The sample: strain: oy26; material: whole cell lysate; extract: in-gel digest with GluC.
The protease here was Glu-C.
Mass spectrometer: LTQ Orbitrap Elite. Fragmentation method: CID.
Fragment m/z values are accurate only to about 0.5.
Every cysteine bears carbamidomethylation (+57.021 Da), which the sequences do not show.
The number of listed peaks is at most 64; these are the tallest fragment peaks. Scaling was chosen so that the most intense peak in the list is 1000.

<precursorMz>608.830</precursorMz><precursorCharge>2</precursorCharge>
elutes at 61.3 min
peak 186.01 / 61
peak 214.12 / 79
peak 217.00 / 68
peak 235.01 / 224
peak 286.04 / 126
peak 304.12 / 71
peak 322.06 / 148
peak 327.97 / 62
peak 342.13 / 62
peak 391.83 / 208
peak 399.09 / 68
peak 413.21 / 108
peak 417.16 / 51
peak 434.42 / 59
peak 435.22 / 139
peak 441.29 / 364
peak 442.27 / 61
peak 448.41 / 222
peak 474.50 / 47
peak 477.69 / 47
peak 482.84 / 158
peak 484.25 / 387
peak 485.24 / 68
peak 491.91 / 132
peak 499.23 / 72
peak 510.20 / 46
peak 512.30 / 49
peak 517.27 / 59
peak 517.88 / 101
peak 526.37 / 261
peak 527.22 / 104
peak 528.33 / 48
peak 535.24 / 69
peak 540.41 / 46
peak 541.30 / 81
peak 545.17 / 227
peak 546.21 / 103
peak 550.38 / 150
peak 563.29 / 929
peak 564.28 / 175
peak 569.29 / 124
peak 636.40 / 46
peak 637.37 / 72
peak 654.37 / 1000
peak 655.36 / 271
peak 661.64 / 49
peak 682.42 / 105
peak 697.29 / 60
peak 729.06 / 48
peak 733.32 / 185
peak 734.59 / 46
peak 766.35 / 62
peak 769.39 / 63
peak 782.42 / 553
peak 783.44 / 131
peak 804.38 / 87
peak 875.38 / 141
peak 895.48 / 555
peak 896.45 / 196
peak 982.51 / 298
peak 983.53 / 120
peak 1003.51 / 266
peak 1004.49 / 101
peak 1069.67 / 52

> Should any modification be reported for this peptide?
None.

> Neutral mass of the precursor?
1215.645 Da, from (m/z − 1.00728) × 2.

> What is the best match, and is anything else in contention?
NVKAAGIQLSSE
Certainty: very strong, 99%
Other contenders: none close

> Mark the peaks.
ion	m/z
b7+	654.37
y5+	563.29
b9+	895.48
b8+	782.42
b5+	484.25
b10+	982.51
b7+ M+1	655.36
y10+	1003.51
y5-H2O+	545.17
y2+	235.01
b9++	448.41
b8++	391.83
b9+ M+1	896.45
y7+	733.32
y5+ M+1	564.28
y3+	322.06
y9+	875.38
y4+	435.22
b10++	491.91
b8+ M+1	783.44
b10+ M+1	983.53
b4+	413.21
y10+ M+1	1004.49
y8+	804.38
b6+	541.30
b2+	214.12
b7-NH3+	637.37
y3-H2O+	304.12
b5+ M+1	485.24
y2-H2O+	217.00
b3+	342.13
a2+	186.01
b11+	1069.67
y4-H2O+	417.16
b7-H2O+	636.40

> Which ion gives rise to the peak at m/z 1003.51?
What appears at m/z 1003.51 is y10+, namely the last 10 residues (KAAGIQLSSE), charge 1+.

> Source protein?
Uncharacterized oxidoreductase C215.11c (SPBC215.11c, O94315), residues 270 to 281.

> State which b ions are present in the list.
b2, b3, b4, b5, b6, b7, b8, b9, b10 and b11.